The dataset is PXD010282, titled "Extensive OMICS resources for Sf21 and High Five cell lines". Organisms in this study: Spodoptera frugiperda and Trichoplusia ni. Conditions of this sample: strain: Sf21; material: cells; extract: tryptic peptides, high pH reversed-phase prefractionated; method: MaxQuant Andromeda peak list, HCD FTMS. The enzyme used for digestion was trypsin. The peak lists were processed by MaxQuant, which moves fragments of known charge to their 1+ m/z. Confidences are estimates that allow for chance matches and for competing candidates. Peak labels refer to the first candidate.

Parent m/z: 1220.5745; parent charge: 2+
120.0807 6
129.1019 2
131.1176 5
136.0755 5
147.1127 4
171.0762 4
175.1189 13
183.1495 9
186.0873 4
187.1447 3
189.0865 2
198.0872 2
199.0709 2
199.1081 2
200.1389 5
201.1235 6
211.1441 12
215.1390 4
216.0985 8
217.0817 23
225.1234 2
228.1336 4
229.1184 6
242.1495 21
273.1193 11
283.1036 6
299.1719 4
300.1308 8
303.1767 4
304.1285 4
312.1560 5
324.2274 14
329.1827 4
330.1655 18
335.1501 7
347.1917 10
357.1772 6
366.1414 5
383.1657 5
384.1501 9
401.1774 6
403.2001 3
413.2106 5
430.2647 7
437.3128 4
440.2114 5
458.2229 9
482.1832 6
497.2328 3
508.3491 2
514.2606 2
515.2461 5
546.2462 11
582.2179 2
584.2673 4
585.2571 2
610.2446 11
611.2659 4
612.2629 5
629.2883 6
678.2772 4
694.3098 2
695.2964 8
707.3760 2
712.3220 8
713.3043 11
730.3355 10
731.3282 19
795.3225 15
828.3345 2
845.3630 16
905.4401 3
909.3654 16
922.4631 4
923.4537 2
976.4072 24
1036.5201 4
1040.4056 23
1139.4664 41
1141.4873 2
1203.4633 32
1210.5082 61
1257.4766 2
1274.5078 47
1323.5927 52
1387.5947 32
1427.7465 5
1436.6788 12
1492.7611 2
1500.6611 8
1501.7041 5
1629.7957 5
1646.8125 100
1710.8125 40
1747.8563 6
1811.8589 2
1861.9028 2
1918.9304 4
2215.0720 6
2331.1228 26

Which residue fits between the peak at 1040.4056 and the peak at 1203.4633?
It works out to 163.0577, which fits tyrosine (Y) (residue mass 163.0633).

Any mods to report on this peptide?
Yes, record oxidation on M20 and carbamidomethylation on C21.

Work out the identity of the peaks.
136.0755 is Y immonium | 175.1189 is y1 | 189.0865 is a2 | 199.0709 is b2-H2O | 217.0817 is b2 | 273.1193 is int GNT | 299.1719 is int LQG | 300.1308 is int QGN | 312.1560 is b3-H2O | 324.2274 is int PLL | 330.1655 is b3 | 335.1501 is y2 | 357.1772 is int DLQ | 401.1774 is int QGNT | 413.2106 is int LQGN | 437.3128 is int PLLL | 440.2114 is b4-H2O | 458.2229 is b4 | 482.1832 is y3 | 497.2328 is b5-H2O | 508.3491 is int PLLLA | 515.2461 is b5 | 546.2462 is y5-CH4SO | 610.2446 is y5 | 612.2629 is b6-NH3 | 629.2883 is b6 | 712.3220 is b7-H2O | 713.3043 is b7-NH3 | 730.3355 is b7 | 731.3282 is y7-CH4SO | 795.3225 is y7 | 845.3630 is y8-CH4SO | 909.3654 is y8 | 922.4631 is b9-H2O | 923.4537 is b9-NH3 | 976.4072 is y9-CH4SO | 1040.4056 is y9 | 1139.4664 is y10-CH4SO | 1203.4633 is y10 | 1210.5082 is y11-CH4SO | 1257.4766 is y11-NH3 | 1274.5078 is y11 | 1323.5927 is y12-CH4SO | 1387.5947 is y12 | 1436.6788 is y13-CH4SO | 1500.6611 is y13 | 1646.8125 is y15-CH4SO | 1710.8125 is y15 | 1747.8563 is y16-CH4SO | 1811.8589 is y16 | 1861.9028 is y17-CH4SO | 1918.9304 is y18-CH4SO

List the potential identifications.
* TDLQGNTPLLLAYMNGQGAM[+15.9949]C[+57.0215]R [0.99]

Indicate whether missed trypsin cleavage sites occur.
Missed cleavages: none.

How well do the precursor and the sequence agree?
The m/z calculates to 1220.5745, so the error is 0.0 ppm.

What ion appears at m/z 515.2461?
m/z 515.2461 is due to b5, that is, the first 5 residues (TDLQG), charge 1+.